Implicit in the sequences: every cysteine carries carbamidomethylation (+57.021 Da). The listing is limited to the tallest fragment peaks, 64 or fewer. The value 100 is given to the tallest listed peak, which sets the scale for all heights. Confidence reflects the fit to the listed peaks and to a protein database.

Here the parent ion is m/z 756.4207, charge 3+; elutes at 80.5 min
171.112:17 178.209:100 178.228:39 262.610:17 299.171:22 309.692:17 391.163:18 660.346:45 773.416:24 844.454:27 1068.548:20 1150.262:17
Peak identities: 660.346 y6; 773.416 y7 +I; 844.454 y8 +A; 171.112 b2 +LG; 299.171 b3 +Q; 1068.548 b10
Assignment: LGQLNIDISNIK[GG]AIGVSNQR
Posterior probability: 90%
PTMs: a diglycine remnant of ubiquitin on K12; Formula: C96H167N31O32; Calculated monoisotopic mass: 2266.2393 Da; Precursor error: +0.4 ppm; Intensity explained: 43%; Bonds covered: 6 of 19; Taxon: Homo sapiens; Precursor neutral mass: 2266.240 Da; Order not shown by the fragments: L1-G2, L4-N10, I11-K12, G15-R20

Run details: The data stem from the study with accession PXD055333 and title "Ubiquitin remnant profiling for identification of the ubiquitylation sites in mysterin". The origin of the sample is Homo sapiens. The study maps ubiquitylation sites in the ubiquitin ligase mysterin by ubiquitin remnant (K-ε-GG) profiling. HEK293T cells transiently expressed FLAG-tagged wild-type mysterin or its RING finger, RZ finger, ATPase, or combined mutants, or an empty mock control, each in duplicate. Recorded for this sample: strain: HEK293T; material: cells; genotype: mysterin RING finger and ATPase mutant (H4014N/K2426A/K2775A) overexpression; extract: K-ε-GG ubiquitin remnant peptide enrichment. Protease for the digest: trypsin. MS/MS on Orbitrap Fusion Lumos, fragmentation by HCD.